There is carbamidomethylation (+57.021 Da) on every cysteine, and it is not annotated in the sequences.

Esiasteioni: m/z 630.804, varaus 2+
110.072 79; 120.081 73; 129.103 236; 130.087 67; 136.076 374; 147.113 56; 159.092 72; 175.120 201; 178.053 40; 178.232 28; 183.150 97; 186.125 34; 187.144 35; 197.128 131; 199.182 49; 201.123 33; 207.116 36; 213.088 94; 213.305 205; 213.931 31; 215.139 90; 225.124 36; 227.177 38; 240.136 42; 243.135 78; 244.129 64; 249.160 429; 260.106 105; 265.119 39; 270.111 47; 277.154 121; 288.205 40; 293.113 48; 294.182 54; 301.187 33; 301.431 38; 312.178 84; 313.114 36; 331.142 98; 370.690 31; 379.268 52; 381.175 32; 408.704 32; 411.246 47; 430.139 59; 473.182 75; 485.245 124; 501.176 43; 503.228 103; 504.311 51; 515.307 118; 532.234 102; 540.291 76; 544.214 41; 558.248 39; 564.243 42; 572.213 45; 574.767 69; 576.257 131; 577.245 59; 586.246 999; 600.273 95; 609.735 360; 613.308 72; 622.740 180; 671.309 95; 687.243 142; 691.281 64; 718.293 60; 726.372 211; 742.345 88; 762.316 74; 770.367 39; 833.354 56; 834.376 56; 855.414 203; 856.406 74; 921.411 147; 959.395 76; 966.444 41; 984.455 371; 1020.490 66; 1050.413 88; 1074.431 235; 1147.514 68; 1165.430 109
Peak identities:
* 110.072 = imm. H
* 136.076 = imm. Y
* 159.092 = imm. W
* 175.120 = y1
* 249.160 = a2
* 277.154 = b2
* 312.178 = y2
* 411.246 = y3
* 540.291 = y4
* 726.372 = y5
* 855.414 = y6
* 966.444 = y7-H2O
* 984.455 = y7
* 1147.514 = y8
ID: LYEEWEVHR - 0.99
Cleavages seen: 8 of 8
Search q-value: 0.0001
From protein: Transcription factor 25 (tcf25, Q68EJ4)
Position in protein: 371-379
Measured neutral mass: 1259.593 Da
Order not shown by the fragments: none

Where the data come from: Derived from Danio rerio. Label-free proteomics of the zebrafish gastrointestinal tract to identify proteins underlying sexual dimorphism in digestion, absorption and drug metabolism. Proteolysis was carried out with trypsin. The instrument was Q Exactive HF, and the fragmentation method was HCD.